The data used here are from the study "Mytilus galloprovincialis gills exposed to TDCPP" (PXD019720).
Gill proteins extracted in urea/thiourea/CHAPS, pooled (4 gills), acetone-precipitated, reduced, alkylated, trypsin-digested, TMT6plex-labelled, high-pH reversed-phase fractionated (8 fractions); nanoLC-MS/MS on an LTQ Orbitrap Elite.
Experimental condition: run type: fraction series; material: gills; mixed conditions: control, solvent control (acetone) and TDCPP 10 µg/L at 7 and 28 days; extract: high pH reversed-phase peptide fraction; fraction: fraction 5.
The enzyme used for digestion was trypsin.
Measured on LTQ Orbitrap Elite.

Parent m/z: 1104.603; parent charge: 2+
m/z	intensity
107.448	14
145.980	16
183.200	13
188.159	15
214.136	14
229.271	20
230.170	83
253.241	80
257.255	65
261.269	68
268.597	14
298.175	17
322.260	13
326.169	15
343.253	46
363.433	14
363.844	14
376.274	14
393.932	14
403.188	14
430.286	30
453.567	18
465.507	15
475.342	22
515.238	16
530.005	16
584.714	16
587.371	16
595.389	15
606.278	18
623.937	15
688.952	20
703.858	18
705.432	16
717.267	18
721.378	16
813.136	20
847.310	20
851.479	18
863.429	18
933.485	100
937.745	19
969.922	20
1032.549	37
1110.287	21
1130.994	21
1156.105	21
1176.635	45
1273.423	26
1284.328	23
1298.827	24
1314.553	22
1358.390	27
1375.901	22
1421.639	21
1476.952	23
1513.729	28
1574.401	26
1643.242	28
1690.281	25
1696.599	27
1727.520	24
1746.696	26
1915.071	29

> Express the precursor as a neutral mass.
Taking the proton mass 1.00728 off the m/z and then multiplying by 2 gives 2207.191 Da.

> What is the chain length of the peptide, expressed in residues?
Its length is 15 residues.

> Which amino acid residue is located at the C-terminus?
Residue: lysine (K).

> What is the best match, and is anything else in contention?
(+229.16)-ISWTTDVPEVFNDVK(+229.16), probability 99%

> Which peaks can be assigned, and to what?
m/z 230.170: whole tag
m/z 343.253: b1
m/z 376.274: y1
m/z 430.286: b2
m/z 475.342: y2
m/z 851.479: y5
m/z 933.485: b6
m/z 1032.549: b7
m/z 1176.635: y8

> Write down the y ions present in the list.
y1, y2, y5 and y8.